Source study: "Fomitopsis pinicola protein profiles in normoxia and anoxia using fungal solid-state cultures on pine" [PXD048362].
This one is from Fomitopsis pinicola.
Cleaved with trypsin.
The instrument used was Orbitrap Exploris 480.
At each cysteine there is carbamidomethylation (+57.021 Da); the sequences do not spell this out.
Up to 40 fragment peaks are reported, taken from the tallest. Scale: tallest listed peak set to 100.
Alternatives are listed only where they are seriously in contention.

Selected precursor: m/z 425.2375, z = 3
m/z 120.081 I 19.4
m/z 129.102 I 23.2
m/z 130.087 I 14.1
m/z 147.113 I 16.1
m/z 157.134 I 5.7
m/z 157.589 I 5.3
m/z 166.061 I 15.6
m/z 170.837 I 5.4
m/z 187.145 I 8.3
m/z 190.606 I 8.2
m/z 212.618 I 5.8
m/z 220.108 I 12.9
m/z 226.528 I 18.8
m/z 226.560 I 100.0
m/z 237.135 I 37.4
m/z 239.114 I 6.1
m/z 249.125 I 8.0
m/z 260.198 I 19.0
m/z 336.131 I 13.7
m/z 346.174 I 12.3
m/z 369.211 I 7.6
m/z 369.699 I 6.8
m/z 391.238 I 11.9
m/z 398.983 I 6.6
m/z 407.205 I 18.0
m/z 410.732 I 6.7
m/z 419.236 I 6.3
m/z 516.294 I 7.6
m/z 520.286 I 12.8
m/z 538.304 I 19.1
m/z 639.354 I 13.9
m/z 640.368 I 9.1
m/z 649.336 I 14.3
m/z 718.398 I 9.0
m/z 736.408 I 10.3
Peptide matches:
1. VHTSLPTFMLK 0.99
Modified residues: none; Formula: C59H96N14O15S; Calculated mass: 1272.6900 Da; Mass error: +0.5 ppm
Assignments:
m/z 120.081 I 19.4 annotation imm F
m/z 129.102 I 23.2 annotation y1-18
m/z 130.087 I 14.1 annotation y1-17
m/z 147.113 I 16.1 annotation y1
m/z 157.134 I 5.7 annotation ?
m/z 157.589 I 5.3 annotation ?
m/z 166.061 I 15.6 annotation ?
m/z 170.837 I 5.4 annotation ?
m/z 187.145 I 8.3 annotation ?
m/z 190.606 I 8.2 annotation ?
m/z 212.618 I 5.8 annotation ?
m/z 220.108 I 12.9 annotation ?
m/z 226.528 I 18.8 annotation ?
m/z 226.560 I 100.0 annotation ?
m/z 237.135 I 37.4 annotation b2
m/z 239.114 I 6.1 annotation int(HT)
m/z 249.125 I 8.0 annotation int(TF)
m/z 260.198 I 19.0 annotation y2
m/z 336.131 I 13.7 annotation ?
m/z 346.174 I 12.3 annotation ?
m/z 369.211 I 7.6 annotation ?
m/z 369.699 I 6.8 annotation ?
m/z 391.238 I 11.9 annotation y3
m/z 398.983 I 6.6 annotation ?
m/z 407.205 I 18.0 annotation b4-18
m/z 410.732 I 6.7 annotation ?
m/z 419.236 I 6.3 annotation parent-18(3+)
m/z 516.294 I 7.6 annotation ?
m/z 520.286 I 12.8 annotation b5-18
m/z 538.304 I 19.1 annotation b5
m/z 639.354 I 13.9 annotation y5
m/z 640.368 I 9.1 annotation ?
m/z 649.336 I 14.3 annotation ?
m/z 718.398 I 9.0 annotation b7-18
m/z 736.408 I 10.3 annotation b7